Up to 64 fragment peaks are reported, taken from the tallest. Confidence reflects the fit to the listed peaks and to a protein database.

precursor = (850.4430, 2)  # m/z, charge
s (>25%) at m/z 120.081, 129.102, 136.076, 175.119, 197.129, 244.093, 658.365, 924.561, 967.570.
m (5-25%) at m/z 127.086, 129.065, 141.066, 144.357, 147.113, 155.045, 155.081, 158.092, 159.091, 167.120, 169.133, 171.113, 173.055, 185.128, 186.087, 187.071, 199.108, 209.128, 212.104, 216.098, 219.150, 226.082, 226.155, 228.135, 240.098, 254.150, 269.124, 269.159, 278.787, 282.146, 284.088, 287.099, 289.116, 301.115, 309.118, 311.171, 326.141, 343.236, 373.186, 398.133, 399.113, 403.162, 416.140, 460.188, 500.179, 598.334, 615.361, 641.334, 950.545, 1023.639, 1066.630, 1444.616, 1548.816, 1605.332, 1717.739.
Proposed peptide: ADGNEFVPVIPK[Carbamyl]NTR
Conf.: 0.40
Competing matches: anything else, probability 0.60
Peak assignments: 175.119 y1; 658.365 y5; 967.570 y8; 1066.630 y9; 187.071 b2; 244.093 b3; 158.092 y1-NH3; 373.186 y3-NH3; 641.334 y5-NH3; 950.545 y8-NH3; 226.082 b3-H2O; 216.098 a3; 287.099 int. DGN; 301.115 int. GNE; 416.140 int. DGNE; 120.081 immonium F

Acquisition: Proteins were cut into peptides with trypsin. Fragmentation technique: HCD.